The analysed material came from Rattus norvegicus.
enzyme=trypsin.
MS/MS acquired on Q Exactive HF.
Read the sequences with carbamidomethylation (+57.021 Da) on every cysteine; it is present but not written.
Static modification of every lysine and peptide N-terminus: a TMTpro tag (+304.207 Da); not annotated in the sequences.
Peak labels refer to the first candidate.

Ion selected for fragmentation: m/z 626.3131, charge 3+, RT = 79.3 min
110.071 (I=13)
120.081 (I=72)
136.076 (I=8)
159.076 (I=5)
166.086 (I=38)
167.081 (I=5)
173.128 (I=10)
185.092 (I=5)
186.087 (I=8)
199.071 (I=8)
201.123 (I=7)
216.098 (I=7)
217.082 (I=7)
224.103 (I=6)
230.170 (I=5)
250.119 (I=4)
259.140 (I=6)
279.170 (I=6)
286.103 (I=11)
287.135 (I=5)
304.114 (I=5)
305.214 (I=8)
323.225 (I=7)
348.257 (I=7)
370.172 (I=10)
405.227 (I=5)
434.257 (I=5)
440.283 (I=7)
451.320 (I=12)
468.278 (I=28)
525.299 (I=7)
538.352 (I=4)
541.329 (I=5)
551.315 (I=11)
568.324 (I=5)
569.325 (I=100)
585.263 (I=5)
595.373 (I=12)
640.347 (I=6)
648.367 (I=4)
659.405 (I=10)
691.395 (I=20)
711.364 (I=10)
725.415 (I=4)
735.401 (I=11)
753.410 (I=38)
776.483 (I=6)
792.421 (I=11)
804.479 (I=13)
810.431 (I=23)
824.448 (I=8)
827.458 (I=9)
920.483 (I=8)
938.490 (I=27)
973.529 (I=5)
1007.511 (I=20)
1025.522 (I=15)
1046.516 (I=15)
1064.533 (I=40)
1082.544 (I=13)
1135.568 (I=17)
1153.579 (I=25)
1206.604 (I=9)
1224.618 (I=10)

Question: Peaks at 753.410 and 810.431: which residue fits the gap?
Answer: gap=57.021; residue=glycine (G); residue mass=57.021

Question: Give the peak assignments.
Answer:
* 166.086 = y1
* 279.170 = y2
* 468.278 = b1
* 569.325 = b2
* 753.410 = b4
* 810.431 = b5
* 938.490 = b6
* 1025.522 = b7
* 1082.544 = b8
* 1153.579 = b9
* 1224.618 = b10
* 551.315 = b2-H2O
* 648.367 = b3-H2O
* 735.401 = b4-H2O
* 792.421 = b5-H2O
* 920.483 = b6-H2O
* 1007.511 = b7-H2O
* 1064.533 = b8-H2O
* 1135.568 = b9-H2O
* 1206.604 = b10-H2O
* 440.283 = a1
* 541.329 = a2
* 725.415 = a4
* 159.076 = int AS
* 167.081 = int PS-H2O
* 173.128 = int SL-CO
* 185.092 = int PS
* 186.087 = int GQ
* 199.071 = int SE-H2O
* 201.123 = int SL
* 216.098 = int QS
* 217.082 = int SE
* 286.103 = int SES-H2O
* 287.135 = int SGAA
* 304.114 = int SES
* 370.172 = int PSGQ
* 120.081 = F immonium
* 136.076 = Y immonium
* 305.214 = tag ion

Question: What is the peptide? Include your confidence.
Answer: YTPSGQSGAAASESLF
Estimated probability: 99%

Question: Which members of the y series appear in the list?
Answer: y1 and y2.

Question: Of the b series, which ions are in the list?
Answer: b1, b2, b4, b5, b6, b7, b8, b9 and b10.

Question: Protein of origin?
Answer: Fructose-bisphosphate aldolase A (Aldoa, P05065), residues 343 to 358 (other genes whose proteins hold it: 1).

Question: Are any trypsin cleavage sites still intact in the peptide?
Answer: The peptide contains none.